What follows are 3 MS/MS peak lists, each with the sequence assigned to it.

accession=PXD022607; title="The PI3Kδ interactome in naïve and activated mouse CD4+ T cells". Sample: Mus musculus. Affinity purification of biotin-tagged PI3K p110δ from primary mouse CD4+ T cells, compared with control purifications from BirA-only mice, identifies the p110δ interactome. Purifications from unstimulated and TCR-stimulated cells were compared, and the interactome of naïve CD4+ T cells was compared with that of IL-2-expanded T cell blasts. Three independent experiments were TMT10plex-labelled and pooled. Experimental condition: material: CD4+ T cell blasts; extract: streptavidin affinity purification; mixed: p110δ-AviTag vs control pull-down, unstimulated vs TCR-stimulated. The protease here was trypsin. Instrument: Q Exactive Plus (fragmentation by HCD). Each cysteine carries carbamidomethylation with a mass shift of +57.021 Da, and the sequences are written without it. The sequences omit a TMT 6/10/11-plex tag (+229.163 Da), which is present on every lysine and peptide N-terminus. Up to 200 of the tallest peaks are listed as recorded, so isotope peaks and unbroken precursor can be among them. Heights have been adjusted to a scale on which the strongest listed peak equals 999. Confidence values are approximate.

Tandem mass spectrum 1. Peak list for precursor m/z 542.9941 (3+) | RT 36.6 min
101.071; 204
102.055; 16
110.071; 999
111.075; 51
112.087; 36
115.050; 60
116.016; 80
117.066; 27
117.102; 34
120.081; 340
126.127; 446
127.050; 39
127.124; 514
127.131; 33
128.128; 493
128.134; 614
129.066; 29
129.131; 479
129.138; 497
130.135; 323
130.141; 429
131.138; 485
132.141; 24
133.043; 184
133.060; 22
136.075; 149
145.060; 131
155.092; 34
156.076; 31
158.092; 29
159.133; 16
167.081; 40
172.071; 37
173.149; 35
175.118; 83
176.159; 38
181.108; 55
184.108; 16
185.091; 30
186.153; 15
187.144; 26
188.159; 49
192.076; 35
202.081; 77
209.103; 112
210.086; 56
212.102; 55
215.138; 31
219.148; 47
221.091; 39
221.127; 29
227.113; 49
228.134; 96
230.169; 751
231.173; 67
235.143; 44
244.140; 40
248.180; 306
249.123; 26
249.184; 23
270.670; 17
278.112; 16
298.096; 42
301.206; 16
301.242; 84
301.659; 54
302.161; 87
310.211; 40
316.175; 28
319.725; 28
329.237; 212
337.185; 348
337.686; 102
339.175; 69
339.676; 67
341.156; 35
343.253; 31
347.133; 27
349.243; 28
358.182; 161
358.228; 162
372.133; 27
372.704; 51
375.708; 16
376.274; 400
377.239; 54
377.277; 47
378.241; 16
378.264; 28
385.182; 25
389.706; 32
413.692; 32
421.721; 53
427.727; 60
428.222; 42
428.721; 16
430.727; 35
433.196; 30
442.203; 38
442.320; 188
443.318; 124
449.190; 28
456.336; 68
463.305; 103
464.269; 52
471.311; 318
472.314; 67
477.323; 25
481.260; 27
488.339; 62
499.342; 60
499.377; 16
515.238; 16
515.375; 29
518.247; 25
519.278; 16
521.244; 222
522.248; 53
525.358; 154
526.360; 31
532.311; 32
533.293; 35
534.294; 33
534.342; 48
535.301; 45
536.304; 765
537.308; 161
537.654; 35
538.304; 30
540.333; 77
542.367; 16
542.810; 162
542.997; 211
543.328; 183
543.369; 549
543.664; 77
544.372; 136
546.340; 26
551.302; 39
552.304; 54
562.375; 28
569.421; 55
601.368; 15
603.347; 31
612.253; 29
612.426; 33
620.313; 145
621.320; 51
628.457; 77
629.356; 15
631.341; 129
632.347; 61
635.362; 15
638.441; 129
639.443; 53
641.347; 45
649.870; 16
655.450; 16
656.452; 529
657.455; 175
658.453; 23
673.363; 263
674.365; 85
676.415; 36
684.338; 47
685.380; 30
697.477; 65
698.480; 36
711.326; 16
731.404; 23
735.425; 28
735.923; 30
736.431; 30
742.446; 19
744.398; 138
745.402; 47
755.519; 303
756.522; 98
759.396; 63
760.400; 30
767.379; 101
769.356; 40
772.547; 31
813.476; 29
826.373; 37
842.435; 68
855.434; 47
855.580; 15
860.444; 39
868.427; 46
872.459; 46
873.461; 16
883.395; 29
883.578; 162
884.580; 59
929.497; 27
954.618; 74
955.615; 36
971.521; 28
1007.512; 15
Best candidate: VLTIVQAHCK
Match confidence: 0.99
Peak labels:
- immonium Q, 101.071
- immonium H, 110.071
- immonium H iso1, 111.075
- tag reporter, 126.127
- tag reporter, 127.124
- tag reporter, 127.131
- tag reporter, 128.128
- tag reporter, 128.134
- tag reporter, 129.131
- tag reporter, 129.138
- tag reporter, 130.135
- tag reporter, 130.141
- tag reporter, 131.138
- tag reporter iso1, 132.141
- immonium C(cam), 133.043
- internal AH-CO, 181.108
- internal LT-CO, 187.144
- internal AH, 209.103
- internal LT, 215.138
- internal VQ, 228.134
- intact tag, 230.169
- intact tag iso1, 231.173
- internal HC, 298.096
- a_1, 301.242
- b_1, 329.237
- y_3++, 337.185
- y_3++ iso1, 337.686
- y_4++, 372.704
- y_1, 376.274
- y_1 iso1, 377.277
- y_5-NH3++, 428.222
- y_5-NH3++ iso1, 428.721
- b_2, 442.320
- a_3, 515.375
- y_2-NH3, 519.278
- b_3-H2O, 525.358
- b_3-H2O iso1, 526.360
- y_2, 536.304
- y_2 iso1, 537.308
- precursor+++, 542.997
- precursor+++ iso1, 543.328
- precursor+++ iso2, 543.664
- b_8++, 546.340
- a_4, 628.457
- b_4-H2O, 638.441
- b_4-H2O iso1, 639.443
- y_9++, 649.870
- b_4, 656.452
- b_4 iso1, 657.455
- b_4 iso2, 658.453
- y_3, 673.363
- y_3 iso1, 674.365
- y_4, 744.398
- y_4 iso1, 745.402
- b_5, 755.519
- b_5 iso1, 756.522
- y_5-NH3, 855.434
- a_6, 855.580
- y_5, 872.459
- y_5 iso1, 873.461
- b_6, 883.578
- b_6 iso1, 884.580
- b_7, 954.618
- b_7 iso1, 955.615
- y_6, 971.521

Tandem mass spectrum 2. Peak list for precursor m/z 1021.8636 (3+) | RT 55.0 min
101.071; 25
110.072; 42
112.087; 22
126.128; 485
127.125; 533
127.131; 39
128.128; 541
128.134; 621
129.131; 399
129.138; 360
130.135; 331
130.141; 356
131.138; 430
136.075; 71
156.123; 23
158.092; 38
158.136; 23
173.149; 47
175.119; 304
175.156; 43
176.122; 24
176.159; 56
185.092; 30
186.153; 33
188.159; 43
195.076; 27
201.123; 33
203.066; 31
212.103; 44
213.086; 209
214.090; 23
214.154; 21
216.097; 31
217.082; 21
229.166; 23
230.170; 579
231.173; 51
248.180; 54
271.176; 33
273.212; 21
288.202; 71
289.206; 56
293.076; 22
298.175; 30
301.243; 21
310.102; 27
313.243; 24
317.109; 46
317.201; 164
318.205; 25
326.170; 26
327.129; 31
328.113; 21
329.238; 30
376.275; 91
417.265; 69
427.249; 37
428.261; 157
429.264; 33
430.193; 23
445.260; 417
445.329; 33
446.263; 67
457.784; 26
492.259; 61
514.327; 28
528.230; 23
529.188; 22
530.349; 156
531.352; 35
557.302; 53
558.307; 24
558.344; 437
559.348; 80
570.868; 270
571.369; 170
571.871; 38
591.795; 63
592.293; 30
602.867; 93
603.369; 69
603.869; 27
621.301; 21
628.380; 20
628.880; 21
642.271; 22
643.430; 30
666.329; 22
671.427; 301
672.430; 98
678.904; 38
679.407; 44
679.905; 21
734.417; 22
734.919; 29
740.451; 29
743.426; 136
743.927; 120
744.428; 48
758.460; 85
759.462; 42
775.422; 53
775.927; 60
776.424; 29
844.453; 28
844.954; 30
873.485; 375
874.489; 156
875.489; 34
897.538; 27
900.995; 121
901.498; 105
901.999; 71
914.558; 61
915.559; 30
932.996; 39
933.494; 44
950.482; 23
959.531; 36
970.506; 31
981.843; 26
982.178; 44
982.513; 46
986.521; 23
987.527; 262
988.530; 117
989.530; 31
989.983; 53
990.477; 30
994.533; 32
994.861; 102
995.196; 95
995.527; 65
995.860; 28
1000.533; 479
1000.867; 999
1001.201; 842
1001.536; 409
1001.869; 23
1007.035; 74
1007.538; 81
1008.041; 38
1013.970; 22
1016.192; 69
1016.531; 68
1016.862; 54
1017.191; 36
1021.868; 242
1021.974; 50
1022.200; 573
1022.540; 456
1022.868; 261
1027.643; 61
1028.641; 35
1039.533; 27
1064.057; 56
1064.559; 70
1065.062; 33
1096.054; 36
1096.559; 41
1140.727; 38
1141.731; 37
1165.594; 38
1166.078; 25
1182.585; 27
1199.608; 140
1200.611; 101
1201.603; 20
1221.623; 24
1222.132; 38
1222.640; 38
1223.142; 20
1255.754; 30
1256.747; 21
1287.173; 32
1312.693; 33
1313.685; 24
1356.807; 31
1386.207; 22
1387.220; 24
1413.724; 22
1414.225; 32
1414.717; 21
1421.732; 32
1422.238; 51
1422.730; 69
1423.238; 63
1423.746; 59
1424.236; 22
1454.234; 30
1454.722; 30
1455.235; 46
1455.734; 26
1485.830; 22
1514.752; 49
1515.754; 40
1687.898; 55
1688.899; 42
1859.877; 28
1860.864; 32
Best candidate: SQILSDNPDISDETDIIKEGM(ox)IR
Match confidence: 0.99
Peak labels:
- immonium Q, 101.071
- immonium R-NH3, 112.087
- tag reporter, 126.128
- tag reporter, 127.125
- tag reporter, 127.131
- tag reporter, 128.128
- tag reporter, 128.134
- tag reporter, 129.131
- tag reporter, 129.138
- tag reporter, 130.135
- tag reporter, 130.141
- tag reporter, 131.138
- y_1-NH3, 158.092
- y_1, 175.119
- y_1 iso1, 176.122
- intact tag, 230.170
- intact tag iso1, 231.173
- y_2-NH3, 271.176
- y_2, 288.202
- internal SDN, 317.109
- b_1, 317.201
- b_1 iso1, 318.205
- internal PDI, 326.170
- internal DNP, 327.129
- a_2, 417.265
- b_2-H2O, 427.249
- y_4-CH4SO, 428.261
- y_4-CH4SO iso1, 429.264
- internal LSDN, 430.193
- b_2, 445.260
- b_2 iso1, 446.263
- y_4, 492.259
- internal PDISD, 528.230
- a_3, 530.349
- a_3 iso1, 531.352
- y_5-CH4SO, 557.302
- y_5-CH4SO iso1, 558.307
- b_3, 558.344
- b_3 iso1, 559.348
- y_8-CH4SO++, 570.868
- y_8-CH4SO++ iso1, 571.369
- y_8-CH4SO++ iso2, 571.871
- y_8++, 602.867
- y_8++ iso1, 603.369
- y_8++ iso2, 603.869
- y_5, 621.301
- a_4, 643.430
- b_4, 671.427
- b_4 iso1, 672.430
- b_5-H2O, 740.451
- y_11-CH4SO++, 743.426
- y_11-CH4SO++ iso1, 743.927
- y_11-CH4SO++ iso2, 744.428
- b_5, 758.460
- b_5 iso1, 759.462
- y_11++, 775.422
- y_11++ iso1, 775.927
- y_11++ iso2, 776.424
- b_6, 873.485
- b_6 iso1, 874.489
- b_6 iso2, 875.489
- y_14-CH4SO++, 900.995
- y_14-CH4SO++ iso1, 901.498
- y_14-CH4SO++ iso2, 901.999
- y_6-CH4SO, 914.558
- y_6-CH4SO iso1, 915.559
- y_14++, 932.996
- y_14++ iso1, 933.494
- a_7, 959.531
- b_7-NH3, 970.506
- b_7, 987.527
- b_7 iso1, 988.530
- b_7 iso2, 989.530
- precursor-CH4SO+++, 1000.533
- precursor-CH4SO+++ iso1, 1000.867
- precursor-CH4SO+++ iso2, 1001.201
- precursor-CH4SO+++ iso3, 1001.536
- precursor-NH3+++, 1016.192
- precursor-NH3+++ iso1, 1016.531
- precursor-NH3+++ iso2, 1016.862
- precursor-NH3+++ iso3, 1017.191
- precursor+++, 1021.868
- precursor+++ iso1, 1022.200
- precursor+++ iso2, 1022.540
- precursor+++ iso3, 1022.868
- y_7-CH4SO, 1027.643
- y_7-CH4SO iso1, 1028.641
- y_17-CH4SO++, 1064.057
- y_17-CH4SO++ iso1, 1064.559
- y_17-CH4SO++ iso2, 1065.062
- y_17++, 1096.054
- y_17++ iso1, 1096.559
- y_8-CH4SO, 1140.727
- y_8-CH4SO iso1, 1141.731
- b_9-NH3, 1182.585
- b_9, 1199.608
- b_9 iso1, 1200.611
- b_9 iso2, 1201.603
- y_9-CH4SO, 1255.754
- y_9-CH4SO iso1, 1256.747
- b_10, 1312.693
- y_10-CH4SO, 1356.807
- b_12, 1514.752
- b_12 iso1, 1515.754
- y_13-CH4SO, 1687.898
- y_13-CH4SO iso1, 1688.899
- b_15, 1859.877

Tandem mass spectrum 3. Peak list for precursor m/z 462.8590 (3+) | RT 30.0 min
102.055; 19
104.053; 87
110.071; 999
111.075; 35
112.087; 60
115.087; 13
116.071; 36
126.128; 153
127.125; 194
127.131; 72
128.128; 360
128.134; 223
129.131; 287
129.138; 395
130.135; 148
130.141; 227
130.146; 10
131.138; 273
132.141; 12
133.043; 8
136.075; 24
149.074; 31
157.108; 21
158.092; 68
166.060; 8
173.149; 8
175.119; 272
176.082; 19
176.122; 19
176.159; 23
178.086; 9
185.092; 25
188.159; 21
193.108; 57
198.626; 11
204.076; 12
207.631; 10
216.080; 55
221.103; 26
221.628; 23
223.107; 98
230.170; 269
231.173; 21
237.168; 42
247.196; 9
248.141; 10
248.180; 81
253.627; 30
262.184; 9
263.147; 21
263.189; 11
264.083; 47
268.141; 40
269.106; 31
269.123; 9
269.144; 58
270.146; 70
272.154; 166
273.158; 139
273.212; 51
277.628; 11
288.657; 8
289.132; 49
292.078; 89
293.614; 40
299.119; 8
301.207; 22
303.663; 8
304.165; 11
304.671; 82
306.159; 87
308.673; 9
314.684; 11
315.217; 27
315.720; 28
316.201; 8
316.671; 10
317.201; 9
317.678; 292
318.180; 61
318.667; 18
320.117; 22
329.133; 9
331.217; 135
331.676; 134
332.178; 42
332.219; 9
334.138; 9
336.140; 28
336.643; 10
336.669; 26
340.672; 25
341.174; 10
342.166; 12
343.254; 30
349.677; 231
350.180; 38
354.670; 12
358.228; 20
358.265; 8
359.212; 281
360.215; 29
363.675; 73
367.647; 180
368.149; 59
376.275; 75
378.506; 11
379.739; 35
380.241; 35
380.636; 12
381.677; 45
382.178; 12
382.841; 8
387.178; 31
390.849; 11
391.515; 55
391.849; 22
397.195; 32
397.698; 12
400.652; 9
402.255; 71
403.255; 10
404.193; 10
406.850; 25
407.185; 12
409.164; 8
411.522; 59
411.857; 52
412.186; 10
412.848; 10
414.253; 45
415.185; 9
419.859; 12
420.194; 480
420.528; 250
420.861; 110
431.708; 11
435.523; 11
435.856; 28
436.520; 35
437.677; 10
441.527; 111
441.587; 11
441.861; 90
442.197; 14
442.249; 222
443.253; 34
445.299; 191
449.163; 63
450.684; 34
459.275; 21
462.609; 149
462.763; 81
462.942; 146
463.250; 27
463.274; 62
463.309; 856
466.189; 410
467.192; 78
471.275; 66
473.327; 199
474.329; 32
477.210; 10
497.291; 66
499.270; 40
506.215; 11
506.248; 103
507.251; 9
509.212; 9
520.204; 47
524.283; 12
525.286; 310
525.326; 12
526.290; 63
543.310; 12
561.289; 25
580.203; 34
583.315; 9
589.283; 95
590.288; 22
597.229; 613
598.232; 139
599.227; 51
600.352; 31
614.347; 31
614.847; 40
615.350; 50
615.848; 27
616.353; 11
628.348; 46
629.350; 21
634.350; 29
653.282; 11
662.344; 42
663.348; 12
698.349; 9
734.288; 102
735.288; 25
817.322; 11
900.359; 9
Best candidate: EM(ox)M(ox)HMCMR
Match confidence: 0.99
Peak labels:
- immonium E, 102.055
- immonium M, 104.053
- immonium H, 110.071
- immonium H iso1, 111.075
- immonium R-NH3, 112.087
- tag reporter, 126.128
- tag reporter, 127.125
- tag reporter, 127.131
- tag reporter, 128.128
- tag reporter, 128.134
- tag reporter, 129.131
- tag reporter, 129.138
- tag reporter, 130.135
- tag reporter, 130.141
- tag reporter, 130.146
- tag reporter, 131.138
- tag reporter iso1, 132.141
- immonium C(cam), 133.043
- y_1-H2O, 157.108
- y_1-NH3, 158.092
- y_1, 175.119
- y_1 iso1, 176.122
- intact tag, 230.170
- intact tag iso1, 231.173
- y_2-NH3, 289.132
- y_4++, 299.119
- y_2, 306.159
- a_1, 331.217
- a_1 iso1, 332.219
- b_1, 359.212
- b_1 iso1, 360.215
- y_5++, 367.647
- y_5++ iso1, 368.149
- precursor-CH4SO+++, 441.527
- precursor-CH4SO+++ iso1, 441.861
- precursor-CH4SO+++ iso2, 442.197
- b_2-CH4SO, 442.249
- b_2-CH4SO iso1, 443.253
- y_3-NH3, 449.163
- y_3, 466.189
- y_3 iso1, 467.192
- b_2, 506.248
- b_2 iso1, 507.251
- y_4-NH3, 580.203
- b_3-CH4SO, 589.283
- b_3-CH4SO iso1, 590.288
- y_4, 597.229
- y_4 iso1, 598.232
- b_3, 653.282
- y_5, 734.288
- y_5 iso1, 735.288
- y_6-CH4SO, 817.322